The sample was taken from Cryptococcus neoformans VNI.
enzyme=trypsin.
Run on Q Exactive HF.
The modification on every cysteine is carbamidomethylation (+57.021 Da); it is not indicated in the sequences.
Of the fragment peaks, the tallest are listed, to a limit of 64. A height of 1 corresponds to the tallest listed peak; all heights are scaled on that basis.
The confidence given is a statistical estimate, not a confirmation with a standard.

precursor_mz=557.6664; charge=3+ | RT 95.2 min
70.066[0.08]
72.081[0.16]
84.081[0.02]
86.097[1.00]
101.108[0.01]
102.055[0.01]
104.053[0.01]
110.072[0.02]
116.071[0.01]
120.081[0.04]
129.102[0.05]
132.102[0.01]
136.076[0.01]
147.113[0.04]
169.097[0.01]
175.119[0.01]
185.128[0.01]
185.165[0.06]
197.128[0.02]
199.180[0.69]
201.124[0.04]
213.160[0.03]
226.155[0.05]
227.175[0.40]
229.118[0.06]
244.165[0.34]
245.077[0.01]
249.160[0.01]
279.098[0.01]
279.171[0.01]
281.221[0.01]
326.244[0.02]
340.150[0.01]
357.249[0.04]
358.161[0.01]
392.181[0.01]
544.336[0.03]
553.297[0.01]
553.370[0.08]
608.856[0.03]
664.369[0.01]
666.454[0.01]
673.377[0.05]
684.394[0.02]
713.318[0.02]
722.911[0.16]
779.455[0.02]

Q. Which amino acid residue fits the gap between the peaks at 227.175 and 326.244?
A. The separation is 99.069, consistent with valine (V) at residue mass 99.068.

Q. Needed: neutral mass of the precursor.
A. 1669.977 Da, the result of (m/z minus 1.00728) times 3.

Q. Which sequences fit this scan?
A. LLVEEGLNHLPVLPK
Posterior probability: 0.99

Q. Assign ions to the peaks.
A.
| m/z | ion |
|---|---|
| 86.097 | imm. L/I |
| 199.180 | a2+ |
| 227.175 | b2+ |
| 244.165 | y2+ |
| 72.081 | imm. V |
| 722.911 | y13++ |
| 70.066 | imm. P |
| 553.370 | y5+ |
| 185.165 | LV-CO internal |
| 229.118 | VE internal |
| 129.102 | y1-H2O+ |
| 226.155 | y2-H2O+ |
| 673.377 | y12++ |
| 201.124 | VE-CO internal |
| 147.113 | y1+ |
| 357.249 | y3+ |
| 213.160 | LV internal |
| 608.856 | y11++ |
| 544.336 | y10++ |
| 326.244 | b3+ |
| 84.081 | imm. K-NH3 |
| 110.072 | imm. H |
| 779.455 | y14++ |
| 197.128 | PV internal |
| 102.055 | imm. E |
| 358.161 | VEE internal |
| 666.454 | y6+ |
| 101.108 | imm. K |
| 664.369 | y12-H2O++ |
| 340.150 | VEE-H2O internal |

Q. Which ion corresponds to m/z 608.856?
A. m/z 608.856 = y11++; the last 11 residues (EGLNHLPVLPK), charge 2+.

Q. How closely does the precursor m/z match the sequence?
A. A theoretical m/z of 557.6662 puts the error at +0.4 ppm.